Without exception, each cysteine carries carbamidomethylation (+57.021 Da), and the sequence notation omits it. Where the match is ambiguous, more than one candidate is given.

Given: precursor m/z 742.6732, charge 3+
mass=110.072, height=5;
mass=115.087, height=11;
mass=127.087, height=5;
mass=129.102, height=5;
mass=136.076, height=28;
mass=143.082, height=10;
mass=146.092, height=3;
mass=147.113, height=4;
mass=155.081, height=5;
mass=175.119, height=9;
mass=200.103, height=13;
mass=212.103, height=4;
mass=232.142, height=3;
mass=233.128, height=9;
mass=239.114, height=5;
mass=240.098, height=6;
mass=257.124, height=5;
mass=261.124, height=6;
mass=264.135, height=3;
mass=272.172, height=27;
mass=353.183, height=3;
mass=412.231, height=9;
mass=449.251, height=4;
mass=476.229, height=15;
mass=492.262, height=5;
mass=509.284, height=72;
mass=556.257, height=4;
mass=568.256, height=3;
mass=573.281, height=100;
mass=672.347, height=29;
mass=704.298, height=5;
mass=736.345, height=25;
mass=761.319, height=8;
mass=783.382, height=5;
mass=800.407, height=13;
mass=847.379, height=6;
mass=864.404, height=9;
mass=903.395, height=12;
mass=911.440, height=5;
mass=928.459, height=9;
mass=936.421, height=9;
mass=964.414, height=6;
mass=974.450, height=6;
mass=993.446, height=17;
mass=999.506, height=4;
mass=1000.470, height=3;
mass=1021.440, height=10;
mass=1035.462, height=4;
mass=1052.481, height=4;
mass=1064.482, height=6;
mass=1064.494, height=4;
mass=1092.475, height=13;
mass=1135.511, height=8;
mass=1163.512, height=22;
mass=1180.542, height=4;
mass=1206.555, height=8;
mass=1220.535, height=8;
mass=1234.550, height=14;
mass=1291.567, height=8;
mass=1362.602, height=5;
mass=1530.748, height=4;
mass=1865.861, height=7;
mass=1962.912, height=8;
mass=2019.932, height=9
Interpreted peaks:
- 115.09: a2
- 127.09: GP-CO internal
- 136.08: Imm-Y
- 143.08: b2
- 155.08: GP internal
- 175.12: y1
- 200.10: b3
- 212.10: GPG internal
- 232.14: y2
- 233.13: PY-CO internal
- 257.12: QQ internal
- 261.12: PY internal
- 412.23: y4-CH4SO
- 476.23: y4
- 509.28: y5-CH4SO
- 556.26: y5-NH3
- 573.28: y5
- 672.35: y6-CH4SO
- 704.30: PGYDRD internal
- 736.35: y6
- 800.41: y7-CH4SO
- 847.38: y7-NH3
- 864.40: y7
- 903.40: b9
- 928.46: y8-CH4SO
- 999.51: y9-CH4SO
- 1135.51: a11
- 1163.51: b11
- 1206.56: a12
- 1234.55: b12
- 1362.60: b13
- 1530.75: y13-CH4SO
- 1865.86: y16-CH4SO
- 1962.91: y17-CH4SO
- 2019.93: y18-CH4SO
Candidates: {"AAGPGYDRDPYAQQYPPM[Oxidation]GR": 0.98}
Mods: oxidation on M18
Chemical formula: C97H140N28O31S
Monoisotopic mass: 2224.9960 Da
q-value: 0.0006
Measured neutral mass: 2224.998 Da
Stretches of unproven order: P4-D9, P10-Y11, P17-M18

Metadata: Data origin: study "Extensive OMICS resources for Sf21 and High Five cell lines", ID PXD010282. Organisms in this study: Spodoptera frugiperda and Trichoplusia ni. Experimental condition: strain: Sf21; material: cells; extract: tryptic peptides, high pH reversed-phase prefractionated; method: MaxQuant Andromeda peak list, HCD FTMS. Peptides were produced with trypsin as the protease. Where isotope peaks gave a fragment's charge, it was converted to its singly charged m/z.